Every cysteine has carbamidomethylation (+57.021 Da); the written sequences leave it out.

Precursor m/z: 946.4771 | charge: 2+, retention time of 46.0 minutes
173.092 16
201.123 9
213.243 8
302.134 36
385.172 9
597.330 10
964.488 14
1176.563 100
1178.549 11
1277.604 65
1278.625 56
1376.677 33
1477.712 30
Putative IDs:
* TAEITVTPDEINQAYAR (very likely, 90%)
Modifications: none
Theoretical neutral mass: 1890.9323 Da
Matched intensity: 71%
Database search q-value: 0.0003
Measured neutral mass: 1890.940 Da
Residues the ladder does not order: T1-A2, I4-T5, P8-D9, E10-R17
Fragment ions: y10 = 1176.56, y11 = 1277.60, b3 = 302.13, y12 = 1376.68, b2 = 173.09, y8 = 964.49, b6-18 = 597.33, internal-TV = 201.12

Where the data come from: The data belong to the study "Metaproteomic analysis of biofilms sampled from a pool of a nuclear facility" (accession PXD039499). Sample details: organism: biofilm bacterial community (Sphingomonas, Caulobacter, Acidovorax); material: biofilm scraped from pool wall; setting: storage pool for radioactive materials in a nuclear facility. Proteins were cut into peptides with trypsin. Recorded on Q Exactive HF.